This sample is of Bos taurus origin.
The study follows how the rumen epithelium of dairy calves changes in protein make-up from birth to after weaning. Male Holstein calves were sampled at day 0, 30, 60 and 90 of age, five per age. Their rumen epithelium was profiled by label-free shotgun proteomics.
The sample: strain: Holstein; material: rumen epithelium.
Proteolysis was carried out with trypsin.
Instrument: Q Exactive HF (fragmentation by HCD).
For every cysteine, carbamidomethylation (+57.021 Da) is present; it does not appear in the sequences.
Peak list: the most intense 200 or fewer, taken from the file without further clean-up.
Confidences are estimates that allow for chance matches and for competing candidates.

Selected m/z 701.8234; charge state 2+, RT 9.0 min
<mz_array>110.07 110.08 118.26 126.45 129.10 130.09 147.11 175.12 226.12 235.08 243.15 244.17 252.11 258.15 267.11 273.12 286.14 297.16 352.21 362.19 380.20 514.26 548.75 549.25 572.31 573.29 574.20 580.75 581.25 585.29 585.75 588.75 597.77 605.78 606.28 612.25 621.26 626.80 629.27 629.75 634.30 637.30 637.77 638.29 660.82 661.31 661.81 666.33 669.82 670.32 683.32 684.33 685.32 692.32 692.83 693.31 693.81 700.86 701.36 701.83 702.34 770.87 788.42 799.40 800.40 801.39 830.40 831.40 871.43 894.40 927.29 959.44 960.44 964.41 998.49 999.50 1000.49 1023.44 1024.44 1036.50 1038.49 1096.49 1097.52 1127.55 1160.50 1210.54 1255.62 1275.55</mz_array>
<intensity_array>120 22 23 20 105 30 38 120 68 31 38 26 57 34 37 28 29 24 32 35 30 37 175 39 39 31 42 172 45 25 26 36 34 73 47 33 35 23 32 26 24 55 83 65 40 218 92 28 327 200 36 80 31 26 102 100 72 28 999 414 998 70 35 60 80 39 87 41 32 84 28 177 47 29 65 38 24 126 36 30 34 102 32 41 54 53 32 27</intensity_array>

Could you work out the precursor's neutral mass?
It comes to 1401.632 Da, via (m/z − 1.00728) × 2.

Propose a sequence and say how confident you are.
KNHEEEM(+15.99)NSLR
Confidence in the match: high, 99%
Next best: none

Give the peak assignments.
imm(H) (110.07), y1 (175.12), b2-NH3 (226.12), b2 (243.15), a3 (352.21), b3-H2O (362.19), b3 (380.20), y9^2 (580.75), y9^2 13C (581.25), y10-CH4SO^2 (605.78), y10-CH4SO^2 13C (606.28), b5-NH3 (621.26), y10-NH3^2 (629.27), y10^2 (637.77), b5 (638.29), precursor-CH4SO^2 (669.82), precursor-CH4SO^2 13C (670.32), precursor-NH3^2 (693.31), y6-CH4SO (701.36), y7-CH4SO (830.40), y7-CH4SO 13C (831.40), y7 (894.40), b8-CH4SO (964.41), y8 (1023.44), y9 (1160.50)

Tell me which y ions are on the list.
y1, y7, y8, y9 and y10.